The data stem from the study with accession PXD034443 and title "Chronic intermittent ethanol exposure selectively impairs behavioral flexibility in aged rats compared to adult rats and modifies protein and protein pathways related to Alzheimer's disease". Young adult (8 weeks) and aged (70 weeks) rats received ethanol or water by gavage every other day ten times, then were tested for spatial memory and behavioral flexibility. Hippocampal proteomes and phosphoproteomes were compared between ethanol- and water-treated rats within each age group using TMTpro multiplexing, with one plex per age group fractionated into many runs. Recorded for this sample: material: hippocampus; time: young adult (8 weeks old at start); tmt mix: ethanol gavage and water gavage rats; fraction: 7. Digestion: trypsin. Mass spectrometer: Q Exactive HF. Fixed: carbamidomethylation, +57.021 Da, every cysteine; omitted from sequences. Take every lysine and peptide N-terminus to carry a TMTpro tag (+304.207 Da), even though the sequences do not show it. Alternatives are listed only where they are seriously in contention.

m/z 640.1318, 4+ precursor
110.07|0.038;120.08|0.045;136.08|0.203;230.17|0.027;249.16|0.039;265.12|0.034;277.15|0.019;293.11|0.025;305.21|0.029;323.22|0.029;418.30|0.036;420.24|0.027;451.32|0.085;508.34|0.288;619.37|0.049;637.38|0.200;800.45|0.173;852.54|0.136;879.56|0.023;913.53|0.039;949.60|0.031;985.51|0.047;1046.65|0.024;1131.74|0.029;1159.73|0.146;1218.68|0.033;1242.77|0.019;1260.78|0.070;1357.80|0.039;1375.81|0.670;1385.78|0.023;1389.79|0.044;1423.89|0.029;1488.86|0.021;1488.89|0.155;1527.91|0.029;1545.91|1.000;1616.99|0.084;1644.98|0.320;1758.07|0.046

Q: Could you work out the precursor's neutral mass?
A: Mass (neutral) 2556.498 Da, computed as (m/z − 1.00728) × 4.

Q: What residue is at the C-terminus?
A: K, that is, lysine.

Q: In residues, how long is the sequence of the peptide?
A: Residues: 15.

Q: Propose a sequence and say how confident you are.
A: DKPPLTDIGVLYEGK
Confidence: very high, 99%

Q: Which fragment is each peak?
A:
451.32 y(1)+
508.34 y(2)+
637.38 y(3)+
800.45 y(4)+
913.53 y(5)+
420.24 b(1)+
852.54 b(2)+
949.60 b(3)+
1046.65 b(4)+
1159.73 b(5)+
1260.78 b(6)+
1375.81 b(7)+
1488.89 b(8)+
1545.91 b(9)+
1644.98 b(10)+
1758.07 b(11)+
619.37 y(3)-H2O+
1242.77 b(6)-H2O+
1357.80 b(7)-H2O+
1527.91 b(9)-H2O+
1131.74 a(5)+
1616.99 a(10)+
249.16 int(LY-CO)
265.12 int(YE-CO)
277.15 int(LY)
293.11 int(YE)
136.08 Imm-Y
305.21 tag ion

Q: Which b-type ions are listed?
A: b1, b2, b3, b4, b5, b6, b7, b8, b9, b10 and b11.

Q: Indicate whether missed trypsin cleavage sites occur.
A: Count: 0.

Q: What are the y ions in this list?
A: y1, y2, y3, y4 and y5.

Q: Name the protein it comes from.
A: DENN domain containing 4C (Dennd4c, A0ABK0L1E9), residues 95 to 109.